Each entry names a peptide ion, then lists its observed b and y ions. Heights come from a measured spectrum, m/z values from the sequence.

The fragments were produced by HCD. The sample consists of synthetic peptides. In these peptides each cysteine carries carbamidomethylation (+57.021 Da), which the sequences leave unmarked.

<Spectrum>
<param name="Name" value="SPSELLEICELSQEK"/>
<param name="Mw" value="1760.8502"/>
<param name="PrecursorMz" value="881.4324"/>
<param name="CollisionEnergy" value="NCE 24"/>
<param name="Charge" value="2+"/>
<m_z>147.1128 185.0921 272.1241 276.1554 401.1667 404.2140 491.2460 514.2507 604.3301 627.3348 733.3727 756.3774 789.3900 837.9164 869.4615 893.4033 1006.4874 1029.4921 1135.5299 1158.5347 1248.6140 1271.6188 1358.6508 1361.6981 1490.7407 1577.7727 1615.7520</m_z>
<relInt>10 10 6 15 36 12 49 58 14 46 14 48 4 12 40 91 70 6 100 9 86 23 6 35 12 14 5</relInt>
<label>"y1" "b2" "b3" "y2" "b4" "y3" "y4" "b5" "y5" "b6" "y6" "b7" "y13^2+" "y14^2+" "b8" "y7" "y8" "b9" "y9" "b10" "y10" "b11" "b12" "y11" "y12" "y13" "b14"</label>
</Spectrum>

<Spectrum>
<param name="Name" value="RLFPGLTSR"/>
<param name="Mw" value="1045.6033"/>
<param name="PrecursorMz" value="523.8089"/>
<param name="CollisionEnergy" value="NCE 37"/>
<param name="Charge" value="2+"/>
<m_z>175.1190 262.1510 270.1924 315.6821 363.1987 389.2163 393.2371 417.2609 476.2827 533.3042 571.3351 630.3569 684.4191 777.4254 785.4669 872.4988 890.5094</m_z>
<relInt>63 10 12 18 6 4 4 33 6 16 53 100 49 75 18 20 82</relInt>
<label>"y1" "y2" "b2" "y6^2+" "y3" "y7^2+" "b7^2+" "b3" "y4" "y5" "b5" "y6" "b6" "y7" "b7" "b8" "y8"</label>
</Spectrum>

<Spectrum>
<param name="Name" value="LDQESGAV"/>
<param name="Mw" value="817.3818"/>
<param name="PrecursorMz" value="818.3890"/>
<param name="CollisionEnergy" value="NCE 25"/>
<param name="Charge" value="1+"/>
<m_z>333.1768 357.1768 462.2195 486.2195 573.2515 590.2780 630.2729 701.3101 705.3050</m_z>
<relInt>5 24 13 42 31 21 18 100 5</relInt>
<label>"y4" "b3" "y5" "b4" "b5" "y6" "b6" "b7" "y7"</label>
</Spectrum>

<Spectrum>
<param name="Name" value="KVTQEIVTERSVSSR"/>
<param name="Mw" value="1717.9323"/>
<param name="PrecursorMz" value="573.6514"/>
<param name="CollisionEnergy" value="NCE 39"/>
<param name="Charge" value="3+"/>
<m_z>175.1190 228.1707 346.1959 349.1830 461.2411 510.7753 535.2834 567.3173 631.8386 691.3846 695.8679 746.3917 795.9259 820.4272</m_z>
<relInt>7 5 4 2 1 3 4 14 21 2 17 100 44 4</relInt>
<label>"y1" "b2" "y6^2+" "y3" "y8^2+" "y9^2+" "y5" "y10^2+" "y11^2+" "y6" "y12^2+" "y13^2+" "y14^2+" "y7"</label>
</Spectrum>

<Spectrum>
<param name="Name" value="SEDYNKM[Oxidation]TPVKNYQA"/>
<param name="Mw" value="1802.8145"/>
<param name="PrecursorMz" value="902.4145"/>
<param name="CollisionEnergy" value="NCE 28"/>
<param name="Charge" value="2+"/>
<m_z>217.0819 218.1135 332.1089 381.1768 609.2151 623.3148 655.3321 712.3297 736.8638 793.8614 794.3772 819.4359 857.8907 884.3455 920.4836 985.3931 1067.5190 1181.5143 1195.6140 1309.6093</m_z>
<relInt>25 50 62 25 25 75 25 38 50 62 75 88 100 25 38 62 25 38 12 25</relInt>
<label>"b2" "y2" "b3" "y3" "b5" "y5" "y11^2+" "b12^2+" "y12^2+" "b13^2+" "y13^2+" "y7" "b14^2+" "b7" "y8" "b8" "y9" "b10" "y10" "b11"</label>
</Spectrum>

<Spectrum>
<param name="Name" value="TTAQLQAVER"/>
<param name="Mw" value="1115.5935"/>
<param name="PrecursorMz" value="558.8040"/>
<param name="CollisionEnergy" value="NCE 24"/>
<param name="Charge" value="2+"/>
<m_z>175.1190 203.1026 274.1397 304.1616 358.2085 402.1983 403.2299 422.2378 457.7563 474.2671 508.2802 515.2824 602.3256 643.3409 714.3781 715.4097 813.4465 843.4683 914.5054 942.4891 1015.5531</m_z>
<relInt>5 61 6 18 2 26 16 11 49 51 14 19 87 7 4 91 4 58 100 1 2</relInt>
<label>"y1" "b2" "b3" "y2" "y6^2+" "b4" "y3" "y7^2+" "y8^2+" "y4" "y9^2+" "b5" "y5" "b6" "b7" "y6" "b8" "y7" "y8" "b9" "y9"</label>
</Spectrum>